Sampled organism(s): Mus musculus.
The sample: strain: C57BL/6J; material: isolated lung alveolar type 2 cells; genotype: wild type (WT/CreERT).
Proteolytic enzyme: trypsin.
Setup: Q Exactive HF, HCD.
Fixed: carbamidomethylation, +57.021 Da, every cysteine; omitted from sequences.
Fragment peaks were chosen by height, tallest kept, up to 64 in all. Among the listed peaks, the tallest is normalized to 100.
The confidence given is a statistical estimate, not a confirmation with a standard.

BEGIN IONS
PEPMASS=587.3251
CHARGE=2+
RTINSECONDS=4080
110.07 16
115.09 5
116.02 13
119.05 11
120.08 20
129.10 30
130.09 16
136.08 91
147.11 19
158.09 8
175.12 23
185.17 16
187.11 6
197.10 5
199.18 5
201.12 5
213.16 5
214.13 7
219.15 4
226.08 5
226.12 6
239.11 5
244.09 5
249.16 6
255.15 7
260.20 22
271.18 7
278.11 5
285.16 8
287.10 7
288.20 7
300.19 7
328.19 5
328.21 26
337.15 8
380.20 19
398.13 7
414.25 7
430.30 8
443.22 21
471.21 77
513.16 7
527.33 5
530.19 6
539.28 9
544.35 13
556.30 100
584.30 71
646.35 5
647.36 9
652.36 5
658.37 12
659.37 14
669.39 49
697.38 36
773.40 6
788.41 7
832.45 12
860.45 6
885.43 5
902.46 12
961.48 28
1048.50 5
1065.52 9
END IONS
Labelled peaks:
* 175.12 = y1 +R
* 414.25 = y4 +AAP
* 527.33 = y5 +L
* 658.37 = y6 +M
* 773.40 = y7 +D
* 961.48 = y9 +ST
* 213.16 = b2 +VL
* 300.19 = b3 +S
* 902.46 = b9
* 158.09 = y1-NH3
* 255.15 = y2-NH3
* 185.17 = a2
Candidate: VLSTDMLAAPR (confidence 90%)
Theoretical neutral mass: 1172.6223 Da; Precursor mass error: +11.3 ppm; Bonds covered: 8 of 10; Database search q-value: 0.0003; Source protein: Ral GTPase-activating protein subunit alpha-2 (Ralgapa2, A3KGS3); Position in protein: 1087-1097; Observed mass: 1172.636 Da; Order not shown by the fragments: V1-L2
Further peaks fit a co-eluting peptide: RGPCIIYNEDNGIIK (3+), giving y1 147.11, b2 214.13, y2 260.20, y4 430.30, b4 471.21, y5 544.35, b5 584.30, y6 659.37, b6 697.38, y7 788.41, b7 860.45, y9 1065.52